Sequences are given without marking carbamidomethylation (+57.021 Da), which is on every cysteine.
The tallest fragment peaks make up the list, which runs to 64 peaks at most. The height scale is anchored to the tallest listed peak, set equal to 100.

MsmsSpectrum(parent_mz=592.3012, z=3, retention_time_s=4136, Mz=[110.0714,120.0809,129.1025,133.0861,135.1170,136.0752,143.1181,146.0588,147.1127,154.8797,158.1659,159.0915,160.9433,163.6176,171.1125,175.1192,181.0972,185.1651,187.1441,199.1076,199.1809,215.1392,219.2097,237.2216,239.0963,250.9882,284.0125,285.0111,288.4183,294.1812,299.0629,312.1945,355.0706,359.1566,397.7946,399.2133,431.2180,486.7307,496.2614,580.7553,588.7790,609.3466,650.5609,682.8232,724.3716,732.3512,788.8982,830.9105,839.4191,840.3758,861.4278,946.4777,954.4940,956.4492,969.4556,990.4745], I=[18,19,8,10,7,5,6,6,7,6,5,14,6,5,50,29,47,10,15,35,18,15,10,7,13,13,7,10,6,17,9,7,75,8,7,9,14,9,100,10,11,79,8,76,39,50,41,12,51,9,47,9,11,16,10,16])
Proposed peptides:
  PTLVSTWEHDLPSHR (confidence 0.99)
Molecular formula: C79H119N23O24; Theoretical neutral mass: 1773.8798 Da; Precursor mass error: +1.1 ppm; Intensity explained: 69%; Bonds covered: 13 of 14; Species: Homo sapiens; Neutral mass: 1773.882 Da; Residues the ladder does not order: S5-T6
Fragment matches: 496.2614 (y4), 609.3466 (y5), 682.8232 (y11²⁺), 839.4191 (y14²⁺), 732.3512 (b13²⁺), 171.1125 (a2), 181.0972 (b2-H2O), 861.4278 (y7), 788.8982 (y13²⁺), 724.3716 (y6), 199.1076 (b2), 175.1192 (y1), 110.0714 (imm(H)), 294.1812 (b3-H2O), 990.4745 (y8), 215.1392 (int TL), 187.1441 (int TL-CO), 431.2180 (y7²⁺), 159.0915 (imm(W)), 830.9105 (y14-NH3²⁺), 588.7790 (y9²⁺), 399.2133 (y3), 486.7307 (y8-H2O²⁺), 312.1945 (b3)

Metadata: The sample originates from Homo sapiens. Precursors were fragmented using HCD.